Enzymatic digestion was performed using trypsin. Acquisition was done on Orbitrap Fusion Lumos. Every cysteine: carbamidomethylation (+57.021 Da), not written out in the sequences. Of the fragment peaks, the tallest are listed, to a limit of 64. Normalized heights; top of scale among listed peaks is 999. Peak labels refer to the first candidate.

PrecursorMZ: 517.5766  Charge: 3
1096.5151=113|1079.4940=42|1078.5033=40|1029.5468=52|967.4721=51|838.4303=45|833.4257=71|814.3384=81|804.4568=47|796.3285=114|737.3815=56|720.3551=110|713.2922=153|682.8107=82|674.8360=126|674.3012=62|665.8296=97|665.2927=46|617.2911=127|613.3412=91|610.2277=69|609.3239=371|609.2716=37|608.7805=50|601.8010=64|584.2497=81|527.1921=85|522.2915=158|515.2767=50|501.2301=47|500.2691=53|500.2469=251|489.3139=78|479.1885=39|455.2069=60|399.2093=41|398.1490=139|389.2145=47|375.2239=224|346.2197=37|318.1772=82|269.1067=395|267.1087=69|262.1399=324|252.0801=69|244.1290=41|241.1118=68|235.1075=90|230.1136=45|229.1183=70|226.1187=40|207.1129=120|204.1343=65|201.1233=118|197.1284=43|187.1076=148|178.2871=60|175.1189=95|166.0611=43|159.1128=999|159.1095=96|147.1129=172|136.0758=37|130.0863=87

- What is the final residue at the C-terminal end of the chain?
  Lysine, K.

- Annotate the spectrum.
  m/z 147.1129: y1
m/z 262.1399: y2
m/z 375.2239: y3
m/z 522.2915: y4
m/z 609.3239: y5
m/z 737.3815: y6
m/z 838.4303: y7
m/z 967.4721: y8
m/z 1096.5151: y9
m/z 617.2911: y10++
m/z 682.8107: y11++
m/z 187.1076: b2
m/z 455.2069: b4
m/z 584.2497: b5
m/z 713.2922: b6
m/z 814.3384: b7
m/z 130.0863: y1-NH3
m/z 244.1290: y2-H2O
m/z 720.3551: y6-NH3
m/z 1078.5033: y9-H2O
m/z 1079.4940: y9-NH3
m/z 608.7805: y10-NH3++
m/z 674.3012: y11-NH3++
m/z 796.3285: b7-H2O
m/z 159.1128: a2
m/z 201.1233: LD-CO internal
m/z 207.1129: SF-CO internal
m/z 229.1183: LD internal
m/z 230.1136: TQ internal
m/z 235.1075: SF internal
m/z 241.1118: MH-CO internal
m/z 267.1087: HE internal
m/z 269.1067: MH internal
m/z 398.1490: MHE internal
m/z 527.1921: MHEE internal

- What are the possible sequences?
  SVMHEETQSFLDK - very strong, 99%